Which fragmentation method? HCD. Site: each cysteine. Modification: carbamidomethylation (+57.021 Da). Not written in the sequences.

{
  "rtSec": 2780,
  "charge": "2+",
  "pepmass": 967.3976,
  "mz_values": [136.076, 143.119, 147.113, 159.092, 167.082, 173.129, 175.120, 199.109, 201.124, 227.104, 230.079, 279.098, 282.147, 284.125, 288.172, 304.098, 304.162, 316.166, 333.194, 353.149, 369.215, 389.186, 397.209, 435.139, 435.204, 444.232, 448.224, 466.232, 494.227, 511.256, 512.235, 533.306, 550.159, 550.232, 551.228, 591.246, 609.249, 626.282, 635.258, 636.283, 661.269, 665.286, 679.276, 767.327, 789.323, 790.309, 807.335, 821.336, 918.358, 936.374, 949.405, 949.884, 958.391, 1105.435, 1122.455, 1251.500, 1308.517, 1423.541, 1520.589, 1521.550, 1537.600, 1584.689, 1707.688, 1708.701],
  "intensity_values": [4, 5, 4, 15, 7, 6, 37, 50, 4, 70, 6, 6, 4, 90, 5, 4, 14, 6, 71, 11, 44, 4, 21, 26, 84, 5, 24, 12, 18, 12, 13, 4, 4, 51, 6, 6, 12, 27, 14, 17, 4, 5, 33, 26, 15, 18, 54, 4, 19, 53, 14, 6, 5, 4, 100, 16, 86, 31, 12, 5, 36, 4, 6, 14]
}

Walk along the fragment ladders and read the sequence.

The precursor is at m/z 967.3976, its charge is 2+, and its neutral mass is 1932.781 Da.

y series | from C-terminus | start H2O + H+ (19.018):
y1 175.120: +156.102 = R
y2 304.162: +129.042 = E
y3 435.204: +131.042 = M
y4 550.232: +115.028 = D
y5 679.276: +129.044 = E
y6 807.335: +128.059 = Q
y7 936.374: +129.039 = E
y8 1122.455: +186.081 = W
y9 1251.500: +129.045 = E
y10 1308.517: +57.017 = G
y11 1423.541: +115.024 = D
y12 1537.600: +114.059 = N
y14 1707.688: +170.088 = a gap that may be A + V, or G + L/I (this step gives no order)
The gap from the last y ion to the whole peptide (MH+) is 226.10, which corresponds to a gap that may be E + P (this step gives no order)

With a proton (1.007) as the starting point, the b ladder from the N-terminus reads:
b2 227.104: +226.097 = a gap that may be E + P (this step gives no order)
b3 284.125: +57.021 = G
b4 397.209: +113.084 = L/I
b5 511.256: +114.047 = N
b6 626.282: +115.026 = D

Result: {226.097}GLNDGEWEQEDMER, incomplete where a mass is shown. L stands for leucine or isoleucine, which have the same mass.

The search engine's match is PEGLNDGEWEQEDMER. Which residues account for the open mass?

The gap of 226.097 is PE, calculated 226.095.
Whole peptide: calculated 1932.780 Da, measured 1932.781.

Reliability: 0.99
Marked peaks: {"y8": 1122.455, "b3": 284.125, "y10": 1308.517, "y3": 435.204, "b2": 227.104, "y6": 807.335, "y7": 936.374, "y4": 550.232, "a2": 199.109, "a4": 369.215, "y1": 175.120, "y12": 1537.600, "y5": 679.276, "y11": 1423.541, "b6": 626.282, "b4": 397.209, "y7-H2O": 918.358, "b5-NH3": 494.227, "y6-NH3": 790.309, "y9": 1251.500, "imm(W)": 159.092, "y6-H2O": 789.323, "y2": 304.162, "b5": 511.256, "b6-NH3": 609.249, "internal-ND": 230.079, "y14": 1707.688, "precursor-H2O(2+)": 958.391, "b7-H2O": 665.286, "y5-H2O": 661.269, "y8-NH3": 1105.435}